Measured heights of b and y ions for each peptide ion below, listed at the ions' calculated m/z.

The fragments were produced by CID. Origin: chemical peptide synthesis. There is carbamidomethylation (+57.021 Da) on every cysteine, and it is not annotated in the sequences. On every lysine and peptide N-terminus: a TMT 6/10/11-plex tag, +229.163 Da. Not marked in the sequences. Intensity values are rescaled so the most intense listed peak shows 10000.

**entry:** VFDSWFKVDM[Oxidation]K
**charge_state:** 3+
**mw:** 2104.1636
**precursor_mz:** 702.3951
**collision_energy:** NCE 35
523.311:2500 "y2"
591.334:5000 "b3"
757.926:7500 "y8 2+"
791.937:10000 "b9 2+"
888.973:2500 "y10 2+"

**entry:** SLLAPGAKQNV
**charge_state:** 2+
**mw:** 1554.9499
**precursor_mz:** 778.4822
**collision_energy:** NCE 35
317.202:800 "b1"
430.286:1700 "b2"
471.782:200 "y7 2+"
543.370:4299 "b3"
598.892:700 "b8 2+"
614.407:6401 "b4"
662.921:1000 "b9 2+"
711.460:400 "b5"
717.446:500 "y4"
719.943:3000 "b10 2+"
768.482:300 "b6"
788.483:200 "y5"
839.519:300 "b7"
845.504:400 "y6"
942.557:10000 "y7"
1013.594:3201 "y8"
1126.678:1300 "y9"
1196.777:200 "b8"
1239.762:600 "y10"

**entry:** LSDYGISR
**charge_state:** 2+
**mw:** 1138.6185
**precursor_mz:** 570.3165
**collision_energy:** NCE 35
175.119:200 "y1"
262.151:100 "y2"
343.254:400 "b1"
430.286:200 "b2"
432.257:100 "y4"
545.313:9302 "b3"
595.320:10000 "y5"
708.377:300 "b4"
710.347:200 "y6"
765.398:1200 "b5"
797.379:1000 "y7"
878.482:1300 "b6"
965.514:800 "b7"

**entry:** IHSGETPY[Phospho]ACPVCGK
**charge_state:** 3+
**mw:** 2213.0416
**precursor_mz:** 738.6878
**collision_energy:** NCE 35
284.176:200 "b3 2+"
297.168:500 "y3 2+"
312.687:600 "b4 2+"
343.254:400 "b1"
346.702:100 "y4 2+"
376.276:2700 "y1"
377.208:800 "b5 2+"
395.228:3899 "y5 2+"
427.732:400 "b6 2+"
433.297:3101 "y2"
475.243:1899 "y6 2+"
476.258:500 "b7 2+"
480.313:800 "b2"
510.762:300 "y7 2+"
567.345:300 "b3"
593.328:6602 "y3"
597.773:1801 "b8 2+"
624.367:1899 "b4"
632.277:1500 "y8 2+"
633.292:2900 "b9 2+"
680.803:8599 "y9 2+"
692.396:1899 "y4"
713.307:10000 "b10 2+"
731.327:700 "y10 2+"
753.409:1100 "b5"
761.834:900 "b11 2+"
789.449:7002 "y5"
795.848:200 "y11 2+"
811.368:3501 "b12 2+"
824.359:300 "y12 2+"
854.457:2700 "b6"
867.875:400 "y13 2+"
891.383:1500 "b13 2+"
919.894:400 "b14 2+"
936.405:300 "y14 2+"
949.480:1400 "y6"
951.510:400 "b7"
1020.517:1000 "y7"
1194.539:300 "b8"
1265.577:700 "b9"
1360.599:100 "y9"
1425.607:900 "b10"

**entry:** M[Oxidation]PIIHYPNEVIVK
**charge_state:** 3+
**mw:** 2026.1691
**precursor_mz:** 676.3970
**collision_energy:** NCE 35
376.276:3845 "y1"
377.206:1282 "b1"
419.246:6152 "b5 2+"
474.258:513 "b2"
475.344:6411 "y2"
500.778:5640 "b6 2+"
514.321:4614 "y7 2+"
549.304:256 "b7 2+"
587.342:1538 "b3"
588.428:8203 "y3"
595.853:5386 "y8 2+"
606.326:1538 "b8 2+"
664.382:513 "y9 2+"
687.497:3589 "y4"
700.427:4102 "b4"
720.381:6411 "b10 2+"
720.924:769 "y10 2+"
776.923:4614 "b11 2+"
816.539:1538 "y5"
826.458:2051 "b12 2+"
837.485:4102 "b5"
930.582:1025 "y6"
1000.549:5386 "b6"
1027.635:10000 "y7"
1190.698:513 "y8"

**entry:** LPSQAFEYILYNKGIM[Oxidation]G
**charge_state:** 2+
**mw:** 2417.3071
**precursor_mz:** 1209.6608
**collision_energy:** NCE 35
343.254:600 "b1"
440.307:100 "b2"
527.339:300 "b3"
627.360:300 "y9 2+"
655.398:1200 "b4"
726.435:1600 "b5"
750.438:1000 "y5"
846.947:100 "y12 2+"
864.481:1899 "y6"
873.503:1400 "b6"
882.466:100 "y13 2+"
946.495:200 "y14 2+"
1002.546:3301 "b7"
1013.574:4800 "b13 2+"
1027.544:2700 "y7"
1038.537:800 "y16 2+"
1042.085:4700 "b14 2+"
1098.627:10000 "b15 2+"
1140.628:6499 "y8"
1165.609:3301 "b8"
1172.145:2200 "b16 2+"
1253.713:1300 "y9"
1278.693:4099 "b9"
1391.777:3799 "b10"
1416.776:1899 "y10"
1545.818:1000 "y11"
1554.841:2100 "b11"
1668.883:1000 "b12"
1692.887:1300 "y12"
1763.924:800 "y13"
1891.983:200 "y14"
1979.015:200 "y15"

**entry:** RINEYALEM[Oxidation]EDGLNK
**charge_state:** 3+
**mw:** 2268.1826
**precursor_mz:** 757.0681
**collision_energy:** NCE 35
371.724:1053 "b4 2+"
376.276:3684 "y1"
386.271:526 "b1"
488.774:3684 "b6 2+"
490.319:7368 "y2"
526.268:526 "y7 2+"
545.316:2632 "b7 2+"
603.403:2106 "y3"
609.838:8423 "b8 2+"
613.398:1053 "b3"
647.332:1053 "y9 2+"
660.424:10000 "y4"
682.850:2632 "y10 2+"
683.355:5264 "b9 2+"
742.441:2106 "b4"
764.382:526 "y11 2+"
775.451:3684 "y5"
805.390:6313 "b11 2+"
833.901:4211 "b12 2+"
890.443:6313 "b13 2+"
904.494:2632 "y6"
905.504:2106 "b5"
947.464:2632 "b14 2+"
976.541:2106 "b6"
1051.529:1053 "y7"
1089.625:1053 "b7"
1180.572:526 "y8"
1218.668:1053 "b8"

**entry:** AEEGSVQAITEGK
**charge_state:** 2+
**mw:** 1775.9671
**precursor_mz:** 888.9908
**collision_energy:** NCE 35
301.207:1100 "b1"
376.276:1700 "y1"
430.250:3000 "b2"
433.297:7100 "y2"
559.292:4399 "b3"
562.340:2700 "y3"
616.314:1801 "b4"
663.387:10000 "y4"
703.346:4199 "b5"
776.472:4500 "y5"
802.414:4199 "b6"
847.509:5601 "y6"
930.473:5801 "b7"
975.567:4399 "y7"
1001.510:6299 "b8"
1074.636:2200 "y8"
1114.594:7300 "b9"
1161.668:1400 "y9"
1215.642:1801 "b10"
1218.689:5698 "y10"
1344.684:4600 "b11"
1347.732:3101 "y11"
1401.706:1100 "b12"
1476.774:1801 "y12"

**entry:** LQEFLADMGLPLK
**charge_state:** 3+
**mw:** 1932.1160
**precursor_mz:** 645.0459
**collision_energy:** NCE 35
293.710:2196 "y3 2+"
350.252:244 "y4 2+"
376.276:976 "y1"
489.360:610 "y2"
586.413:10000 "y3"
593.857:122 "y9 2+"
600.355:610 "b3"
699.497:244 "y4"
756.518:366 "y5"
860.508:122 "b5"
931.545:122 "b6"
1046.572:366 "b7"
1234.634:366 "b9"
1347.718:732 "b10"

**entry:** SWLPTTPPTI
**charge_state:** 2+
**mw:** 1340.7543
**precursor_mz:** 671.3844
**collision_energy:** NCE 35
330.202:200 "y3"
427.255:9302 "y4"
528.303:600 "y5"
616.366:1801 "b3"
726.403:1600 "y7"
814.466:700 "b5"
915.514:10000 "b6"